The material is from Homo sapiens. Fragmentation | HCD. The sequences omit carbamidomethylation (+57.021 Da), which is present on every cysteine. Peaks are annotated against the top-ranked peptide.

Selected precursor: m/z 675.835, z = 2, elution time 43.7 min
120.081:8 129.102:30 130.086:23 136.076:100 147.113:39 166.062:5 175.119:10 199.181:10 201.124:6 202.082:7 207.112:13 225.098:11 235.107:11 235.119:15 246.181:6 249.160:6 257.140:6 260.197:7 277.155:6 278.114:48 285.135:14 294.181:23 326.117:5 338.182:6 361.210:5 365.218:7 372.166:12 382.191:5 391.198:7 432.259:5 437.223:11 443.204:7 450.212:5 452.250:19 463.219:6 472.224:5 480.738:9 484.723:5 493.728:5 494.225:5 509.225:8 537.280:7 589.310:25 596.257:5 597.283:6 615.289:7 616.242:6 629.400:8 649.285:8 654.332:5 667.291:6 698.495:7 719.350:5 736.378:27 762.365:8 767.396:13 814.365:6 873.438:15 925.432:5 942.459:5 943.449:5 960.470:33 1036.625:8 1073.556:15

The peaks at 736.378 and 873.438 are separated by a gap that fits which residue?
The spacing of 137.060 matches histidine (H), whose residue mass is 137.059.

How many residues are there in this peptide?
Peptide length = 11 residues.

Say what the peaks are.
120.081 → immonium F
129.102 → y1-H2O
130.086 → y1-NH3
136.076 → immonium Y
147.113 → y1
201.124 → internal LS
225.098 → internal SH
257.140 → internal HF-CO
277.155 → y2-NH3
278.114 → b2
285.135 → internal HF
294.181 → y2
338.182 → internal LSH
365.218 → y3
372.166 → internal SHF
391.198 → b3
437.223 → y7++
443.204 → internal FHSA
450.212 → b7++
452.250 → y4
472.224 → y8-NH3++
480.738 → y8++
484.723 → b8-H2O++
493.728 → b8++
494.225 → b8++ isotope
509.225 → internal SHFH
537.280 → y9++
589.310 → y5
597.283 → b5-H2O
615.289 → b5
719.350 → y6-NH3
736.378 → y6
762.365 → b6
873.438 → y7
942.459 → y8-H2O
943.449 → y8-NH3
960.470 → y8
1073.556 → y9

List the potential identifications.
[Carbamyl]-AYLSHFHSAFK (0.99)

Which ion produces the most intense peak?
The peak at m/z 136.076 is the ion immonium Y, which here means the immonium ion of tyrosine.

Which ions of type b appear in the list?
b2, b3, b5, b6, b7 and b8.

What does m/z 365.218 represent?
The peak at m/z 365.218 is assigned to y3, which represents the last 3 residues (AFK), charge 1+.